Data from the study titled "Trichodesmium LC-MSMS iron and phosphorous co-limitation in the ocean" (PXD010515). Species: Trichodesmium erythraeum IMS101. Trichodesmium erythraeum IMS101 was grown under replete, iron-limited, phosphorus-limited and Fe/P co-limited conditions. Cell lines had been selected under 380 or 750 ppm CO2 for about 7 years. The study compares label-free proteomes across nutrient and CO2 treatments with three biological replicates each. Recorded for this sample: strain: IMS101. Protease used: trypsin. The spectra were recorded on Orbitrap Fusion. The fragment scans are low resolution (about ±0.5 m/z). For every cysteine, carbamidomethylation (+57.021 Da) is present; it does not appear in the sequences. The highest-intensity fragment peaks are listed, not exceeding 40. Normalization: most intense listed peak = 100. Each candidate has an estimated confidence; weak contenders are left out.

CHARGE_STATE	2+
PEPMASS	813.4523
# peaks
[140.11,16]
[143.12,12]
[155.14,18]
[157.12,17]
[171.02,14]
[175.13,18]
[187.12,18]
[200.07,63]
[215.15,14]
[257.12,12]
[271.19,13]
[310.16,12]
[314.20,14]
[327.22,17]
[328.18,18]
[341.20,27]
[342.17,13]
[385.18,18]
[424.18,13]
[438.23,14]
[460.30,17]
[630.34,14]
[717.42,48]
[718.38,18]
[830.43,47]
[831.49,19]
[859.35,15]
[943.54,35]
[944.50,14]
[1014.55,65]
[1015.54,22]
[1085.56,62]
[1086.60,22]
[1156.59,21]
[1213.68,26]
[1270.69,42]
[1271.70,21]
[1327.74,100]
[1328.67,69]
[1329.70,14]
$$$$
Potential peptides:
* GAAVGGGAAALLSAVLGDR: 99%
PTMs: none; Formula: C69H120N22O23; Precursor mass error: +0.2 ppm; Explained intensity: 77%; Bonds covered: 13 of 18; Measured neutral mass: 1624.890 Da; Order taken from the database: G1-A3, A14-V15, L16-D18
Assigned peaks: 157.12 (y1-H2O); 175.13 (y1); 200.07 (b3); 271.19 (a4); 328.18 (a5); 385.18 (a6); 460.30 (y4); 630.34 (y6); 717.42 (y7); 718.38 (y7+i); 830.43 (y8); 831.49 (y8+i); 943.54 (y9); 944.50 (y9+i); 1014.55 (y10); 1015.54 (y10+i); 1085.56 (y11); 1086.60 (y11+i); 1156.59 (y12); 1213.68 (y13); 1270.69 (y14); 1271.70 (y14+i); 1327.74 (y15); 1328.67 (y15+i)